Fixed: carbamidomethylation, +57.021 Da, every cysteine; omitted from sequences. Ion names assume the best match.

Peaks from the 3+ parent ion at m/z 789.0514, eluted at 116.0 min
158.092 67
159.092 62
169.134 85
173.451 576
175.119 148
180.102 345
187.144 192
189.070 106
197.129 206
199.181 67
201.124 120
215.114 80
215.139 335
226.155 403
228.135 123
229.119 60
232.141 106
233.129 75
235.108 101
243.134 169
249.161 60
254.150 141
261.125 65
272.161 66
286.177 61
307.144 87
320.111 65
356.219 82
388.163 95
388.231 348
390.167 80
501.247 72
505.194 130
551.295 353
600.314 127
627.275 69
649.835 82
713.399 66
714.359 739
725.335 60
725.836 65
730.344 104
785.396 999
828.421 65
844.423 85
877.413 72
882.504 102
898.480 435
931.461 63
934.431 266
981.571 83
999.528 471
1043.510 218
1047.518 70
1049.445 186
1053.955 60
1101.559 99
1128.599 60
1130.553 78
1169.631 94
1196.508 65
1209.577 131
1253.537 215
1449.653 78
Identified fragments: [(785.40, "y7"), (714.36, "y6"), (999.53, "y9"), (898.48, "y8"), (226.16, "internal-PK"), (551.30, "y5"), (388.23, "y4"), (215.14, "internal-LT"), (1253.54, "b11"), (197.13, "internal-LT-18"), (187.14, "internal-LT-28"), (1049.45, "b9"), (175.12, "y1"), (254.15, "internal-GLT-18"), (505.19, "internal-PYED"), (189.07, "b2"), (232.14, "y2"), (730.34, "internal-PKPYED"), (235.11, "internal-AY"), (1169.63, "y11"), (215.11, "y2-17"), (390.17, "internal-PYE"), (1449.65, "b13-18"), (233.13, "internal-PY-28"), (627.28, "b11^2"), (158.09, "y1-17"), (272.16, "internal-GLT"), (261.13, "internal-PY"), (1196.51, "b10"), (725.84, "b13-18^2 M+1"), (320.11, "b3"), (286.18, "internal-TLA"), (725.34, "b13-18^2")]
Ranking:
1) MGMPKPYEDFGLTLAYYGVGR [0.99]
Mods: none
Theoretical neutral mass: 2364.1283 Da
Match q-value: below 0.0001
Organism: Fusobacterium nucleatum

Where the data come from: The specimen is from Fusobacterium nucleatum subsp. nucleatum ATCC 23726. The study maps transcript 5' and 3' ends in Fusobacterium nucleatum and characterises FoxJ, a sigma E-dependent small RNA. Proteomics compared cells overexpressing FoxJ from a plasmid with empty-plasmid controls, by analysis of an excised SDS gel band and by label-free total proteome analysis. Recorded for this sample: strain: ATCC 23726; material: cells; genome: NZ_CP028109.1. The proteins had been digested by trypsin. Mass spectrometer: Orbitrap Fusion. Fragmentation method: HCD.